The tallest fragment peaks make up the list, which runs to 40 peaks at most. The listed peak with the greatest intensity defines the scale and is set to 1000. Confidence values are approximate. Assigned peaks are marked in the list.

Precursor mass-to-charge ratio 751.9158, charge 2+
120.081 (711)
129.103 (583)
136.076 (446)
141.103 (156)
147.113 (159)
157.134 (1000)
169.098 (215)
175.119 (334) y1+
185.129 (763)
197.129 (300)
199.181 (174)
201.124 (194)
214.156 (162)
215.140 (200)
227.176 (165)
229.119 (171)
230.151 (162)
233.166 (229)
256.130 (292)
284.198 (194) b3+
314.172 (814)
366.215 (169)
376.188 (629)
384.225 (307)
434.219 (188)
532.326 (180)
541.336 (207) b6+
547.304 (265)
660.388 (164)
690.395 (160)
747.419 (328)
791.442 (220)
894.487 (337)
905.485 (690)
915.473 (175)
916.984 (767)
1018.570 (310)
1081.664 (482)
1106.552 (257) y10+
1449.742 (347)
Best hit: IGLLGSELLTEAMR
Confidence in the match: probable
Alternative assignments: none in contention
Elemental formula: C65H115N17O21S
Calculated monoisotopic mass: 1501.8174 Da
Error: -0.2 ppm
Bonds covered: 4 of 13

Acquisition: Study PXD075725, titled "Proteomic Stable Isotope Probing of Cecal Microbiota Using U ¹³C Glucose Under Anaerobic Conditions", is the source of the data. Experimental condition: organism: mouse cecal microbiota; treatment: 100% U-13C glucose labelling; medium: deoxygenated M9 medium with 0.3 g/L sodium thioglycolate; setting: anaerobic incubation. Peptides were produced with trypsin as the protease. Fragment spectra were generated by HCD and measured on Orbitrap Fusion Lumos.